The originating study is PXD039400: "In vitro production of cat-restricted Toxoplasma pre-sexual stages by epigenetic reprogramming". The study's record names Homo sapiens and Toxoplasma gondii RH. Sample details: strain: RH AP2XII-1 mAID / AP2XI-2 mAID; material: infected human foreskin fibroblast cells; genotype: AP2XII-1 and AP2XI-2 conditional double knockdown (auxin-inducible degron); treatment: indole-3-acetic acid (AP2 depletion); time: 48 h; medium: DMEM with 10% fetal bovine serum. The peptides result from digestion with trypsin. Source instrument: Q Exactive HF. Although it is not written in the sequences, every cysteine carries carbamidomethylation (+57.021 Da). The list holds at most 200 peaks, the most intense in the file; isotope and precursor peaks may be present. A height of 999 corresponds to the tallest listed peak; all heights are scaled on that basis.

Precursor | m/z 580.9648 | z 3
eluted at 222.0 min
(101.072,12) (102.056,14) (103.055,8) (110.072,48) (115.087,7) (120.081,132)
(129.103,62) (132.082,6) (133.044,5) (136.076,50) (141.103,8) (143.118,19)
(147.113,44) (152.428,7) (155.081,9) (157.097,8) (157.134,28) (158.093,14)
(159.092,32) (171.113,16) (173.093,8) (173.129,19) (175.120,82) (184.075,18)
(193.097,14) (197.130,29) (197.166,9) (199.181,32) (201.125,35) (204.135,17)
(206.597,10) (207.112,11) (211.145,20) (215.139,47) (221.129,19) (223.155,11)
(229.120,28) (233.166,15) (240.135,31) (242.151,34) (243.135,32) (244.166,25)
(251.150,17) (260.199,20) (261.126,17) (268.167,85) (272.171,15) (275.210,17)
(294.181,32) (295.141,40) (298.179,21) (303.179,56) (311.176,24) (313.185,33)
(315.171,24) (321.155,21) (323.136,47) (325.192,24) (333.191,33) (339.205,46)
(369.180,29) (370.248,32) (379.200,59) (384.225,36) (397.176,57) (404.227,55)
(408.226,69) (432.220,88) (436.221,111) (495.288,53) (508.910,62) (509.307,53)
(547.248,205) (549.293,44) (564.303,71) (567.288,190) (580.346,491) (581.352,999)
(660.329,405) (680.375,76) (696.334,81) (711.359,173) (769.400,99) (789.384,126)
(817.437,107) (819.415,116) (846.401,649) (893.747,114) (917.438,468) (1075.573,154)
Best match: EPGGLLGSLAGELDEQR (confidence 99%)
Modified residues: none; Formula: C73H121N21O28; Calculated monoisotopic mass: 1739.8690 Da; Matched intensity: 40%; Protein: Nuclear cap binding protein, putative (BN1205_002230, B9QCY2); Residues: 1172-1188; Organism: Toxoplasma gondii
Ions assigned:
  846.401 y7
  917.438 y8
  660.329 y5
  547.248 y4
  711.359 b8
  789.384 y6
  436.221 b5-H2O
  432.220 y3
  175.120 y1
  303.179 y2
  323.136 b4-H2O
  215.139 EL-CO internal
  549.293 b6-H2O
  201.125 SL internal
  242.151 LAG internal
  243.135 EL internal
  229.120 LD internal
  143.118 GL-CO internal
  173.129 SL-CO internal
  171.113 GL internal
  158.093 y1-NH3
  102.056 a1
  101.072 immonium Q
  155.081 PG internal